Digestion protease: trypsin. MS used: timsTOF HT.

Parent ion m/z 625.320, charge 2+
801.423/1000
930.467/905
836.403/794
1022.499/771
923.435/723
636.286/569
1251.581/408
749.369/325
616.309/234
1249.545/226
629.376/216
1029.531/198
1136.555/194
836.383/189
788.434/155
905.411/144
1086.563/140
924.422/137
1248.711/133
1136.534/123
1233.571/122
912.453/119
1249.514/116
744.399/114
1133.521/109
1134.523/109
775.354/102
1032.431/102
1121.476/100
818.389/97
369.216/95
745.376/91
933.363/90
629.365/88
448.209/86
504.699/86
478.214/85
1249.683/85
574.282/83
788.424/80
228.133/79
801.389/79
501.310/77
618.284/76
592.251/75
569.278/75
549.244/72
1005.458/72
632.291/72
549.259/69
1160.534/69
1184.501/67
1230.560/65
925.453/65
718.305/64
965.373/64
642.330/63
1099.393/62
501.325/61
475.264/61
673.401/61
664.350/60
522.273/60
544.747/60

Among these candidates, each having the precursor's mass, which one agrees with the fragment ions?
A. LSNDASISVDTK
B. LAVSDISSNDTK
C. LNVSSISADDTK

Option C, LNVSSISADDTK. A count of matched b and y ions gives 1 for A, 1 for B and 9 for C.

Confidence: 99%
Peak assignments: 228.13 = b2; 478.21 = y4; 549.26 = y5; 616.31 = prec-H2O^2+; 618.28 = y6-H2O; 636.29 = y6; 749.37 = y7; 818.39 = y8-H2O; 836.40 = y8; 905.41 = y9-H2O; 923.44 = y9; 1022.50 = y10; 1136.53 = y11